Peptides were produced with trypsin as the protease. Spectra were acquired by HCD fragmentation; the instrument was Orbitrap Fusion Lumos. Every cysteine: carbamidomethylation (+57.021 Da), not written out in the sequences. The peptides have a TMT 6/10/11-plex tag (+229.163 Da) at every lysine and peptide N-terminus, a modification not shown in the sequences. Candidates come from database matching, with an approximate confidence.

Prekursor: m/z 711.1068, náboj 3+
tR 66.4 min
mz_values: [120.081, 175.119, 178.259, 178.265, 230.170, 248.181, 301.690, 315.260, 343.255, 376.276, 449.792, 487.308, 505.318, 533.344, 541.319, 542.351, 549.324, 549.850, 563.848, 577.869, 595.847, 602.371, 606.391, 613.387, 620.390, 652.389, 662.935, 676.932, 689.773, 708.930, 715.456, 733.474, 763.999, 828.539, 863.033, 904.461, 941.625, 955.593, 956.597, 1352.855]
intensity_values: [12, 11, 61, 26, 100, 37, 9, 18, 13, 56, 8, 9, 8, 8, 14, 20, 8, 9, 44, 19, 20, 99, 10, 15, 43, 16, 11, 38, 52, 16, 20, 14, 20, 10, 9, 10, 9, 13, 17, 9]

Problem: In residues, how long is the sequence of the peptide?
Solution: A total of 12 residues.

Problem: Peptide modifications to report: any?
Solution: Affirmative: oxidation on M2.

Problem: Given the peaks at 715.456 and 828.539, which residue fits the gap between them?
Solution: With a residue mass of 113.084, leucine or isoleucine (L/I) matches the gap of 113.083.

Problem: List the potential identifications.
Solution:
1) LM(ox)DKVELLLPEK	99%

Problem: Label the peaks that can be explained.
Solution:
230.170 → cleaved tag
301.690 → y(3)++
315.260 → a(1)
343.255 → b(1)
376.276 → y(1)
487.308 → y(2)-H2O
505.318 → y(2)
541.319 → b(3)-CH4SO
595.847 → b(6)++
602.371 → y(3)
652.389 → b(7)++
689.773 → prec-CH4SO+++
708.930 → b(8)++
715.456 → y(4)
763.999 → y(9)++
828.539 → y(5)
941.625 → y(6)
1352.855 → b(8)-CH4SO

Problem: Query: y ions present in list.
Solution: y1, y2, y3, y4, y5, y6 and y9.

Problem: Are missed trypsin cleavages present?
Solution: Count: 1. Location: after K4.

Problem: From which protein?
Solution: Mitochondrial pyruvate carrier (Mpc2, A0A9J7JRV3), residues 16 to 27; the same sequence is also encoded elsewhere (other genes: 2).

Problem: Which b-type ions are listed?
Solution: b1, b6, b7 and b8.